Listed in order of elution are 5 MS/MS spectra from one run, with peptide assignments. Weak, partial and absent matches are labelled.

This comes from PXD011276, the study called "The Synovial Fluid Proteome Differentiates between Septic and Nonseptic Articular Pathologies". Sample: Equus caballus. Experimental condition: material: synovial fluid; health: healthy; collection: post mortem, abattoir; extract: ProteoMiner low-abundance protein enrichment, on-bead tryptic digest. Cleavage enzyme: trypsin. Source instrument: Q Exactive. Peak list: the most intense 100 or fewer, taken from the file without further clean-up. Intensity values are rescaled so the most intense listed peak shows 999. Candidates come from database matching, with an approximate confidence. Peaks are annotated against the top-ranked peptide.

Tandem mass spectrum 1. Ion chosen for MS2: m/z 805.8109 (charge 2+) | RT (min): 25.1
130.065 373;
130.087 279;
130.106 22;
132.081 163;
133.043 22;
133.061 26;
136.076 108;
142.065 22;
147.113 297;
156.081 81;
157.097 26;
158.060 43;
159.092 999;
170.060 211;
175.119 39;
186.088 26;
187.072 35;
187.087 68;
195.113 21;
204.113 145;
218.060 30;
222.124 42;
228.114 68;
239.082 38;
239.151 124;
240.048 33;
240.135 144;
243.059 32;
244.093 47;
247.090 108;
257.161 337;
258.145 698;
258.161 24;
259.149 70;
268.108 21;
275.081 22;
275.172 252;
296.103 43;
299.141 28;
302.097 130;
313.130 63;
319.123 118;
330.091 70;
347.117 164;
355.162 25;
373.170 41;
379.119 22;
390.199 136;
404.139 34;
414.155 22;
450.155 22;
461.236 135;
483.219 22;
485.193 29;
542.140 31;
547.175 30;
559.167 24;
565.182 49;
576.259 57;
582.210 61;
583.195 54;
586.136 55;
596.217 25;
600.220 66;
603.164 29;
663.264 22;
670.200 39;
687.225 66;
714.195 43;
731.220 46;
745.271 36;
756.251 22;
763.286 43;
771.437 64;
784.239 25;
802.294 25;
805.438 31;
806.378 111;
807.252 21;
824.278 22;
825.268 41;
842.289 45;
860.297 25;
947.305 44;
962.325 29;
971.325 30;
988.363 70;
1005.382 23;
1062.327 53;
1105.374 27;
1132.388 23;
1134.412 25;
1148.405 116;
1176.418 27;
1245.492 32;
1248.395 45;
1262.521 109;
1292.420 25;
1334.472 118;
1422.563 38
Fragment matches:
147.113 y1+ +K
275.172 y2+ +Q
390.199 y3+ +D
461.236 y4+ +A
600.220 y5+ +D(+23.96)
763.286 y6+ +Y
1005.382 y8+ +QN
347.117 b2+ +WC(+57.02)
404.139 b3+ +G
130.087 y1-NH3+
257.161 y2-H2O+
258.145 y2-NH3+
373.170 y3-NH3+
582.210 y5-H2O+
583.195 y5-NH3+
745.271 y6-H2O+
860.297 y7-NH3+
988.363 y8-NH3+
319.123 a2+
187.072 internal-AD
218.060 internal-C(+57.02)G
244.093 internal-DQ
133.043 imm(C(cam))
136.076 imm(Y)
159.092 imm(W)
258.161 y2-H2O+ M+1
259.149 y2-NH3+ M+1
Matches:
- WC(+57.02)GTTQNYDADQK with an aluminium ion in place of three protons (+23.958 Da); the site is not settled - probable
Species: Equus caballus
Measured neutral mass: 1609.607 Da

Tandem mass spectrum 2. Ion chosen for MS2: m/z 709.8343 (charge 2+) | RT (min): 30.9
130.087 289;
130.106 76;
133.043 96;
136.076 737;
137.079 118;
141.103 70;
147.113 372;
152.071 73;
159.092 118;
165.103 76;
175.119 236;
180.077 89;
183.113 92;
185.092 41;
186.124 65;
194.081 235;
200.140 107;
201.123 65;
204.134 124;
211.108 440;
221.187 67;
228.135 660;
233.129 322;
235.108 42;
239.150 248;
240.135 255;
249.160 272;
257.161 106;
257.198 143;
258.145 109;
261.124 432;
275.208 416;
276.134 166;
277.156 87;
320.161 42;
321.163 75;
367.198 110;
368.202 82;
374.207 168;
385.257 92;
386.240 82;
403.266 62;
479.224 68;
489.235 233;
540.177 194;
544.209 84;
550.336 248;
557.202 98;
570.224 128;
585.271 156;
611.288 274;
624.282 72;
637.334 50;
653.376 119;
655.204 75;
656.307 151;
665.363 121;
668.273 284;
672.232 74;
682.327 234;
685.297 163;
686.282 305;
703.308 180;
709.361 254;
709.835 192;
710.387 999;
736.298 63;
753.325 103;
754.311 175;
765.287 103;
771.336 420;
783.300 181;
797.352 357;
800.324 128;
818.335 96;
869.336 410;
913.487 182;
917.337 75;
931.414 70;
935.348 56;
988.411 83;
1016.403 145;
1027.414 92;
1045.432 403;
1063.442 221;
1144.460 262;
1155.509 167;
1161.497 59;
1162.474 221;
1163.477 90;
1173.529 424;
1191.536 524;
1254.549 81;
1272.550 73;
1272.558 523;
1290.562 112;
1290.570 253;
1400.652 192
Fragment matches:
147.113 y1+ +K
275.208 y2+ +K
403.266 y3+ +Q
550.336 y4+ +F
665.363 y5+ +D
818.335 y6+ +D(+37.95)
931.414 y7+ +L
1191.536 y9+ +PY
228.135 b2+ +VQ
754.311 b6+
869.336 b7+ +D
1016.403 b8+ +F
1144.460 b9+ +Q
1272.558 b10+ +K
130.087 y1-NH3+
257.198 y2-H2O+
385.257 y3-H2O+
386.240 y3-NH3+
800.324 y6-H2O+
1173.529 y9-H2O+
211.108 b2-NH3+
736.298 b6-H2O+
1254.549 b10-H2O+
200.140 a2+
988.411 a8+
709.835 precursor++
374.207 internal-PYL
136.076 imm(Y)
137.079 imm(Y) M+1
Matches:
- VQPYLDDFQKK, carrying a calcium ion in place of two protons (+37.947 Da) at an undetermined site - probable
Species: Equus caballus
Measured neutral mass: 1417.654 Da

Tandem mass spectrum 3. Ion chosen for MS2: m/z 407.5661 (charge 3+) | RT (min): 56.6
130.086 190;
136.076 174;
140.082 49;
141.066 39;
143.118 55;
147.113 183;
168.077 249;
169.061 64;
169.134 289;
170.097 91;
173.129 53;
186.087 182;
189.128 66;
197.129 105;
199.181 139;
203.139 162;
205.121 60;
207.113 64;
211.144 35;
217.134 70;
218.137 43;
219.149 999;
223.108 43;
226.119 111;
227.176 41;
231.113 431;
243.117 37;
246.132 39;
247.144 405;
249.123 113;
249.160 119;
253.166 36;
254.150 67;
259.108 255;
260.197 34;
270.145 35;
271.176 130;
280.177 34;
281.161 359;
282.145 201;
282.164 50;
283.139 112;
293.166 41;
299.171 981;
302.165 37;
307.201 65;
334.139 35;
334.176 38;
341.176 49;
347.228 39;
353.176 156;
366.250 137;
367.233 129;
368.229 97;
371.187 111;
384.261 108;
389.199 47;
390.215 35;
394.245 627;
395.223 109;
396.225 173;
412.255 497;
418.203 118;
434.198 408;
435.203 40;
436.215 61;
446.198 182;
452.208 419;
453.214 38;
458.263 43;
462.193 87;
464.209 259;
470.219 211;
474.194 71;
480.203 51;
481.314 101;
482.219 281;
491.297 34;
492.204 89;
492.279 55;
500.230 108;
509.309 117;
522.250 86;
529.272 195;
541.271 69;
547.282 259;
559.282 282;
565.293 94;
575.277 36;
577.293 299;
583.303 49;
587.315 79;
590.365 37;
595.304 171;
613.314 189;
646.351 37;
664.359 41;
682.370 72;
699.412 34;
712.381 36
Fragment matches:
147.113 y1+ +K
260.197 y2+ +L
347.228 y3+ +S
500.230 y4+ +E(+23.96)
613.314 y5+ +L
712.381 y6+ +V
186.087 b2+ +QG
299.171 b3+ +L
412.255 b4+ +L
509.309 b5+ +P
130.086 y1-NH3+
482.219 y4-H2O+
595.304 y5-H2O+
168.077 b2-H2O+
169.061 b2-NH3+
281.161 b3-H2O+
282.145 b3-NH3+
394.245 b4-H2O+
491.297 b5-H2O+
492.279 b5-NH3+
590.365 b6-H2O+
271.176 a3+
384.261 a4+
481.314 a5+
282.164 b3-H2O+ M+1
Matches:
- QGLLPVLESLK with an aluminium ion in place of three protons (+23.958 Da); the site is not settled - probable
Measured neutral mass: 1219.676 Da

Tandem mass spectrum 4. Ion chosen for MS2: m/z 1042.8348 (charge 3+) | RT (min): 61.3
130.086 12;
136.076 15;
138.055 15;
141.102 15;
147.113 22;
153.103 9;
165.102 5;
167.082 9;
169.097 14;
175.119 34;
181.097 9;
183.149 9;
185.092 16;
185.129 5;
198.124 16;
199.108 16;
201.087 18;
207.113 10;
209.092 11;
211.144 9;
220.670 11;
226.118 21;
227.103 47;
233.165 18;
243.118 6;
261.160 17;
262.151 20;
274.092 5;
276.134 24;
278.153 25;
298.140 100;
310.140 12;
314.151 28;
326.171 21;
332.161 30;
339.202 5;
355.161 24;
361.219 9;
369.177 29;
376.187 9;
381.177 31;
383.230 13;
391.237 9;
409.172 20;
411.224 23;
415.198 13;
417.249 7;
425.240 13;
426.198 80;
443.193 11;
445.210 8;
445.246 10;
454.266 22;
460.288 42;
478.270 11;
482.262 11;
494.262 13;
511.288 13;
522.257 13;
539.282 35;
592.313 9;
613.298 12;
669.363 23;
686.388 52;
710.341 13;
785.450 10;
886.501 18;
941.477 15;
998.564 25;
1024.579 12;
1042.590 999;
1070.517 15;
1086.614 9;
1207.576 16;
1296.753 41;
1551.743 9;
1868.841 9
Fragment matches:
147.113 y1+ +K
278.153 y2+ +M
391.237 y3+ +I
478.270 y4+ +S
592.313 y5+ +N
941.477 y8+ +TTF
1070.517 y9+ +E
1207.576 y10+ +H
1551.743 y14+
1868.841 y17+ +GME
226.118 b2+ +(+57.02)-AP
355.161 b3+ +E
426.198 b4+ +A
539.282 b5+ +L
130.086 y1-NH3+
198.124 a2+
511.288 a5+
298.140 internal-PEA
314.151 internal-PSF-H2O
332.161 internal-PSF
411.224 internal-PEAL
445.246 internal-PSFL
Matches:
- (+57.02)-APEALFQPSFLGMESSGIHETTFNSIMK - likely
Measured neutral mass: 3125.483 Da

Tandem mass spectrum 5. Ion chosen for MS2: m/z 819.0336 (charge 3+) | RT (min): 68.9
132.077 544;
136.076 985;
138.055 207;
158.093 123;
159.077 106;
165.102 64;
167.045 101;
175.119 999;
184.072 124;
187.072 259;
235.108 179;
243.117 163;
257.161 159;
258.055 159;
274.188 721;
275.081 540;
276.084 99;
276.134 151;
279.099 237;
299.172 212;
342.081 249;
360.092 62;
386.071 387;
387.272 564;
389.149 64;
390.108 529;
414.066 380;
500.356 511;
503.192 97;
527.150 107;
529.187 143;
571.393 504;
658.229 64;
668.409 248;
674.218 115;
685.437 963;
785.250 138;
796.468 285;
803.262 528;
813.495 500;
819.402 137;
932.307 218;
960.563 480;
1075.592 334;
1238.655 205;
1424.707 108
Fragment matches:
175.119 y1+ +R
274.188 y2+ +V
387.272 y3+ +I
500.356 y4+ +L
571.393 y5+ +A
685.437 y6+ +N
813.495 y7+ +Q
960.563 y8+ +F
1075.592 y9+ +D
1238.655 y10+ +Y
1424.707 y12+ +GE
275.081 b2+ +NC(+57.02)
414.066 b3+ +D(+23.96)
527.150 b4+ +L
674.218 b5+ +F
803.262 b6+ +E
932.307 b7+ +E
158.093 y1-NH3+
257.161 y2-NH3+
668.409 y6-NH3+
796.468 y7-NH3+
258.055 b2-NH3+
785.250 b6-H2O+
386.071 a3+
159.077 internal-GE-CO
187.072 internal-GE
276.134 internal-FQ
279.099 internal-YD
299.172 internal-NAL
529.187 internal-D(+23.96)LFE
136.076 imm(Y)
276.084 b2+ M+1
Matches:
- NC(+57.02)DLFEEVGEYDFQNALIVR, carrying an aluminium ion in place of three protons (+23.958 Da) at an undetermined site - probable
Species: Equus caballus
Measured neutral mass: 2454.079 Da